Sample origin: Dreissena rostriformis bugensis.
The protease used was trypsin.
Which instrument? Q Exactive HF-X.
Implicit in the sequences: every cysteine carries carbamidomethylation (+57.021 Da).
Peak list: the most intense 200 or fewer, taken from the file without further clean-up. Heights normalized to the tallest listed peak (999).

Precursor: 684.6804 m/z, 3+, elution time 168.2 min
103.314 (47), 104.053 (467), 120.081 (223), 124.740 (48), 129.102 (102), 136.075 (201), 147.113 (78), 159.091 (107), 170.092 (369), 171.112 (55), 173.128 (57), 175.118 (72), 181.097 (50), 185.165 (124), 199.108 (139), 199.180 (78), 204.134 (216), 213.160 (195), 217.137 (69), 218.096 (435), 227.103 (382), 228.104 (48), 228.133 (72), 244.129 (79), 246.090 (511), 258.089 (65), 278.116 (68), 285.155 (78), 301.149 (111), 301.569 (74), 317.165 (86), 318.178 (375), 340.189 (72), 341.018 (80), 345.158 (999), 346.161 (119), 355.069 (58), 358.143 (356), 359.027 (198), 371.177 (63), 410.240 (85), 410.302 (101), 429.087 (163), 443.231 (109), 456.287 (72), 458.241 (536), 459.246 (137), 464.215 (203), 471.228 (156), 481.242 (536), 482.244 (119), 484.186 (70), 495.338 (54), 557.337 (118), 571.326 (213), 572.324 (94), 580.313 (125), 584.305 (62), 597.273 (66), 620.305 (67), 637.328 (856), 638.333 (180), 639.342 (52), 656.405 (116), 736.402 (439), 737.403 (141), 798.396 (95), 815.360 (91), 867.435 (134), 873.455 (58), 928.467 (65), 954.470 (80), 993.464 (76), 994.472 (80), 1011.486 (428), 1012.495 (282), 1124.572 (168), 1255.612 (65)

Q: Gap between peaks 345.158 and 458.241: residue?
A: gap=113.083; residue=leucine or isoleucine (L/I); residue mass=113.084

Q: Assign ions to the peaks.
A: 147.113 y1 +K, 204.134 y2 +G, 318.178 y3 +N, 481.242 y4 +Y, 580.313 y5 +V, 637.328 y6 +G, 736.402 y7 +V, 867.435 y8 +M, 954.470 y9 +S, 1011.486 y10 +G, 1124.572 y11 +I, 1255.612 y12 +M, 246.090 b2 +NM, 345.158 b3 +V, 458.241 b4 +I, 571.326 b5 +I, 928.467 b8 +PEM, 129.102 y1-H2O, 301.149 y3-NH3, 464.215 y4-NH3, 620.305 y6-NH3, 993.464 y10-H2O, 994.472 y10-NH3, 218.096 a2, 317.165 a3, 171.112 int IG, 185.165 int VI-CO, 199.108 int PE-CO, 213.160 int VI, 227.103 int PE, 278.116 int YN, 340.189 int IPE, 358.143 int PEM, 471.228 int IPEM, 104.053 immonium M, 136.075 immonium Y, 228.104 int PE isotope, 346.161 b3 isotope, 459.246 b4 isotope, 482.244 y4 isotope, 572.324 b5 isotope, 638.333 y6 isotope, 639.342 y6 2nd isotope, 737.403 y7 isotope, 1012.495 y10 isotope

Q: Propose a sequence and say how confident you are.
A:
#1 NMVIIPEMIGSMVGVYNGK (very strong, 99%)

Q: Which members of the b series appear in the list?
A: b2, b3, b4, b5 and b8.